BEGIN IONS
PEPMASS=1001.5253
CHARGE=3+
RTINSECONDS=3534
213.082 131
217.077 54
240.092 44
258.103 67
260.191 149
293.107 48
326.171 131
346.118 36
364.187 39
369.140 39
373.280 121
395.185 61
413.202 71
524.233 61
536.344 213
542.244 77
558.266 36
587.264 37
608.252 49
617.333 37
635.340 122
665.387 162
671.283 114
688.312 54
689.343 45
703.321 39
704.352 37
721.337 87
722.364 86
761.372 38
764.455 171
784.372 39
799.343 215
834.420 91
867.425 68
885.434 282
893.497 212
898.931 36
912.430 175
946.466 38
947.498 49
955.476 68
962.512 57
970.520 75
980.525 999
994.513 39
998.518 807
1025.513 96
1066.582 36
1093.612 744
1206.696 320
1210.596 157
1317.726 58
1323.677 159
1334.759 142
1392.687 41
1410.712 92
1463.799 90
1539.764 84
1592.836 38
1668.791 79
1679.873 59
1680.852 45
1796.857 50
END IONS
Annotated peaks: {"y(3) +LLK": 373.280, "y(4) +Y": 536.344, "y(5) +E": 665.387, "y(6) +V": 764.455, "y(7) +E": 893.497, "y(8) +S": 980.525, "y(9) +L": 1093.612, "y(10) +L": 1206.696, "y(11) +Q": 1334.759, "y(12) +E": 1463.799, "y(13) +Q(+0.98)": 1592.836, "y(14) +S": 1679.873, "b(5)": 635.340, "b(6) +S": 722.364, "b(7) +Y": 885.434, "b(8) +L": 998.518, "b(10) +PD": 1210.596, "b(11) +L": 1323.677, "b(12) +S": 1410.712, "b(13) +Q(+0.98)": 1539.764, "b(14) +E": 1668.791, "b(15) +Q": 1796.857, "b(15)(2+)": 898.931, "b(16)(2+) +L": 955.476, "y(8)-H2O": 962.512, "y(11)-NH3": 1317.726, "y(17)-NH3(2+)": 994.513, "b(5)-H2O": 617.333, "b(7)-H2O": 867.425, "b(13)-H2O(2+)": 761.372, "b(16)-H2O(2+)": 946.466, "a(8)": 970.520, "int. LPD": 326.171, "int. LSY": 364.187, "int. PDLS": 413.202, "int. PDLSQ(+0.98)": 542.244, "int. PDLSQ(+0.98)E": 671.283}
Sequence: KYETLSYLPDLSQ(+0.98)EQLLSEVEYLLK (confidence 0.99)
Chemical formula: C138H216N28O46 | Calculated monoisotopic mass: 3001.5424 Da | Precursor mass error: +3.9 ppm | Measured neutral mass: 3001.554 Da | Order not shown by the fragments: K1-L5, P9-D10, L23-K25

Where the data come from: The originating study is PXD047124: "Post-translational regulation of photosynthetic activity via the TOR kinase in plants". Biological source: Nicotiana benthamiana. Sample conditions: material: leaf; treatment: vehicle (DMSO). Proteins were digested with trypsin. The instrument in this experiment was Q Exactive; ions were fragmented by HCD.